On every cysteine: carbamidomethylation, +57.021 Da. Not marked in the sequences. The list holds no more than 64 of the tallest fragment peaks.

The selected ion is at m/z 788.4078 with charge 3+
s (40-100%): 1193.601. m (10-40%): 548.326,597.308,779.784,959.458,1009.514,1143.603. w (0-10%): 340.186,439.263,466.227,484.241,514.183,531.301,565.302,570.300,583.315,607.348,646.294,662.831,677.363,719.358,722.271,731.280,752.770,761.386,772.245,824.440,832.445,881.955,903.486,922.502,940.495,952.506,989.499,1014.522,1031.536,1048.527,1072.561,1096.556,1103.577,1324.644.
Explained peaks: {"439.263": "internal-VPLE", "484.241": "b5-H2O", "531.301": "y4-NH3", "548.326": "y4", "570.300": "internal-PLEVM", "583.315": "b6-H2O", "597.308": "y10++", "646.294": "internal-PSGQFE", "662.831": "y11++", "677.363": "y5", "824.440": "y6", "881.955": "y15++", "922.502": "b9-H2O", "940.495": "b9", "952.506": "y7", "1009.514": "y8", "1096.556": "y9", "1193.601": "y10", "1324.644": "y11"}
Call: VESVSVPLEVMPSGQFEPLYR
Certainty: 0.99
Close rivals: none
Modified residues: none | Formula: C107H167N25O33S | Theoretical neutral mass: 2362.1879 Da | Mass error: +5.8 ppm | Matched intensity: 61% | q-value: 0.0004 | Precursor neutral mass: 2362.202 Da

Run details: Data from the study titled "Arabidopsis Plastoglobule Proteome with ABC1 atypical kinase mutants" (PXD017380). This one is from Arabidopsis thaliana. Digest: trypsin. Measured on Q Exactive.